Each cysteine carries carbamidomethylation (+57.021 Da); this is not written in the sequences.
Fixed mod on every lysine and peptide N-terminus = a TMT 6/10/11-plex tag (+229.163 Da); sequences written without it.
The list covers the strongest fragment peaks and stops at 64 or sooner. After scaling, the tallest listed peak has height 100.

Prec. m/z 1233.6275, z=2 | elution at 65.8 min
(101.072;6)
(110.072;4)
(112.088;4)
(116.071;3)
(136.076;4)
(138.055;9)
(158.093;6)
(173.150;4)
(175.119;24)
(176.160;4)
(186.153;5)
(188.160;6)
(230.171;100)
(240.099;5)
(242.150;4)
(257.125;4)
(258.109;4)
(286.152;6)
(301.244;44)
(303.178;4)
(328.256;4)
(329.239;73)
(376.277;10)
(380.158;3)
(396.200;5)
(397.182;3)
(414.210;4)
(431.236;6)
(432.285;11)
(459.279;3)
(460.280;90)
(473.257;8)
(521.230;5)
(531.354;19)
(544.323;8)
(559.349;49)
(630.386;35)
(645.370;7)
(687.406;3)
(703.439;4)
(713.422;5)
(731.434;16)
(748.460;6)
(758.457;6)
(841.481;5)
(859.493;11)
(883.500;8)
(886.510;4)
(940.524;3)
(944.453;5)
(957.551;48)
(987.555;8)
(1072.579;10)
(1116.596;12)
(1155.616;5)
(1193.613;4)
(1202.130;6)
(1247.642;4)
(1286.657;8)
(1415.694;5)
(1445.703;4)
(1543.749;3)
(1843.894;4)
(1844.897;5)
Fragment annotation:
y1 +R 175.12
y2 +Q 303.18
y3 +Q 431.24
y4 +L 544.32
y5 +T 645.37
y6 +L 758.46
y7 +Q 886.51
y8 +A 957.55
y9 +D 1072.58
b1 +V 329.24
b2 +M 460.28
b3 +V 559.35
b4 +A 630.39
b5 +T 731.43
b6 +Q 859.49
b7 +Q 987.56
b8 +E 1116.60
b9 +M 1247.64
y1-NH3 158.09
y2-NH3 286.15
y3-NH3 414.21
y8-NH3 940.52
y10-CH4SO 1155.62
y11-CH4SO 1286.66
y12-CH4SO 1415.69
y13-CH4SO 1543.75
y16-CH4SO 1843.89
b5-H2O 713.42
b6-H2O 841.48
b11-CH4SO 1445.70
a1 301.24
a2 432.29
a3 531.35
a5 703.44
int QE-H2O 240.10
int QL 242.15
int QQ 257.13
int QE 258.11
imm(Q) 101.07
imm(R-NH3) 112.09
whole tag 230.17
y16-CH4SO M+1 1844.90
Plausible peptides:
1. VMVATQQEMM(+15.99)DAQLTLQQR, 75%
2. VMVATQQEM(+15.99)MDAQLTLQQR, 20%
Same sequence; the site is what is uncertain.
Observed mass: 2465.240 Da

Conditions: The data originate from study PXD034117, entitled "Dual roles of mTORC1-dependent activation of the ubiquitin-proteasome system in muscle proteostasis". The sample was prepared from Mus musculus. Experimental condition: material: skeletal muscle. Protein cleavage by trypsin. Spectra from Q Exactive HF.